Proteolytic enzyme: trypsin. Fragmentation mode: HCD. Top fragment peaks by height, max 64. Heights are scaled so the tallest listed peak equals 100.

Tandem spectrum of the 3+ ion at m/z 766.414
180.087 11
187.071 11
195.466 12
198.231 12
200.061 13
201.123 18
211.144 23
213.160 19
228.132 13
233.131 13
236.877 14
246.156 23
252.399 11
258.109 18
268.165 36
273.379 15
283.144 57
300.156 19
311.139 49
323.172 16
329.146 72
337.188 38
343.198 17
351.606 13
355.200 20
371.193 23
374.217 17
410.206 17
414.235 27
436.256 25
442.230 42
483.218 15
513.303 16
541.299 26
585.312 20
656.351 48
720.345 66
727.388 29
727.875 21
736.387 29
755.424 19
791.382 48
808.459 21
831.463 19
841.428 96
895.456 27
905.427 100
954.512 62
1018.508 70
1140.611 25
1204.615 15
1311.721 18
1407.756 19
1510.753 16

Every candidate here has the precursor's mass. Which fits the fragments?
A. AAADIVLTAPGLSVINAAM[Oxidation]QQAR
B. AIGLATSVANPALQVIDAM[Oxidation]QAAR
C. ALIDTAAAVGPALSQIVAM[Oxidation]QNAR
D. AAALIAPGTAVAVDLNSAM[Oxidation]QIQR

A fits best.

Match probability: 0.99
Peak identities:
ion	m/z
internal AD	187.07
internal LS	201.12
internal IV	213.16
internal IN	228.13
y2+	246.16
internal AAD	258.11
internal PGL	268.17
internal ADI	300.16
b4-H2O+	311.14
b4+	329.15
internal PGLS	355.20
internal AADI	371.19
y3+	374.22
a5+	414.24
b5+	442.23
a6+	513.30
b6+	541.30
y5-CH4SO+	585.31
y6-CH4SO+	656.35
y6+	720.35
y14-H2O++	727.39
y14-NH3++	727.88
y14++	736.39
b8+	755.42
y7+	791.38
b9-H2O+	808.46
y8-CH4SO+	841.43
y8+	905.43
y9-CH4SO+	954.51
y9+	1018.51
y11-CH4SO+	1140.61
y11+	1204.62